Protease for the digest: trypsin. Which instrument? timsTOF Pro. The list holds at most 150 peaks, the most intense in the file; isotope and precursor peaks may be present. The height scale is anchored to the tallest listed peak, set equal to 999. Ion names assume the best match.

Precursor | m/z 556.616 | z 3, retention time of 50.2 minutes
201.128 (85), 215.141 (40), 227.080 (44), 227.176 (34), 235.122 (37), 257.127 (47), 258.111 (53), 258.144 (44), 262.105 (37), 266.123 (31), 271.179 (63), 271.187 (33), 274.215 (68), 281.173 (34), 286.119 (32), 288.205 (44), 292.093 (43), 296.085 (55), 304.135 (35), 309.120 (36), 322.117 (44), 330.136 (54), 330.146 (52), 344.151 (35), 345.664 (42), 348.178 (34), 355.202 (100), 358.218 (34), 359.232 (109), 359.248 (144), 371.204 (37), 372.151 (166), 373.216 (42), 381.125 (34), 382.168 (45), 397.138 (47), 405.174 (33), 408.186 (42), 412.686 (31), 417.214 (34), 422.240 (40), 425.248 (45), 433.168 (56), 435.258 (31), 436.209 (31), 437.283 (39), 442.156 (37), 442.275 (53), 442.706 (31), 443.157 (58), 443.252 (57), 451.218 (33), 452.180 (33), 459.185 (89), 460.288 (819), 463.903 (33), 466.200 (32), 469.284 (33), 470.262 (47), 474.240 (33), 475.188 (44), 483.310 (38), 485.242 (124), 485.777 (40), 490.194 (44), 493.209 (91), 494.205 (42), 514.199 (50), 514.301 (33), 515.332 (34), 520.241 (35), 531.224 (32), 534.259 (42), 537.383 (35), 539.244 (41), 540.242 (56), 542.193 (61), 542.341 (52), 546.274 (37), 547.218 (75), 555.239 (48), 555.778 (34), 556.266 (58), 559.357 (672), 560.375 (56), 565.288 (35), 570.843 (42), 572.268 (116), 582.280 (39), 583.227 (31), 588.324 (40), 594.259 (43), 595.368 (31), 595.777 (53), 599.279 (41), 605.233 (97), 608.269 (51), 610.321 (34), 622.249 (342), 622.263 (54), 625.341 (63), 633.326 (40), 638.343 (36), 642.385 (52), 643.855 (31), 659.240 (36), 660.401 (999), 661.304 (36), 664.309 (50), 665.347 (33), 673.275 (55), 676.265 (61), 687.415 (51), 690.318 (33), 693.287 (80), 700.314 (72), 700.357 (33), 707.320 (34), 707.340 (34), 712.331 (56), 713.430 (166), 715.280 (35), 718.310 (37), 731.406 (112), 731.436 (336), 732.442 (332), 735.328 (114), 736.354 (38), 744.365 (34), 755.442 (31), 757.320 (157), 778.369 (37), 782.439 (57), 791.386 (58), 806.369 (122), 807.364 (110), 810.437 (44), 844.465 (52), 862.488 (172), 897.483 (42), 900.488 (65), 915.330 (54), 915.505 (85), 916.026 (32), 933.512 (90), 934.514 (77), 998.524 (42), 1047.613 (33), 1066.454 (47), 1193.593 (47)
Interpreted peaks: y2 +LR at 288.205 | y4 +TA at 460.288 | y5 +V at 559.357 | y6 +T at 660.401 | y7 +A at 731.436 | y8 +M at 862.488 | y9 +A at 933.512 | y11++ +EI at 588.324 | b4 at 493.209 | b5 +E at 622.249 | b6 +I at 735.328 | b7 +A at 806.369 | y2-NH3 at 271.179 | y4-H2O at 442.275 | y6-H2O at 642.385 | y7-H2O at 713.430 | y8-H2O at 844.465 | y9-H2O at 915.505 | y12-NH3++ at 643.855 | b4-H2O at 475.188 | b6-NH3 at 718.310 | a6 at 707.340 | a7 at 778.369 | internal-QE at 258.111 | internal-MAT at 304.135 | internal-NQE at 372.151 | internal-SNQE at 459.185 | y9 isotope at 934.514
Ranking:
1. YSNQEIAMATVTALR: almost certain
Modifications: none
Elemental formula: C71H118N20O24S
Calculated mass: 1666.8349 Da
Explained intensity: 44%
Bond coverage: 9 of 14
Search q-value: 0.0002
Precursor neutral mass: 1666.826 Da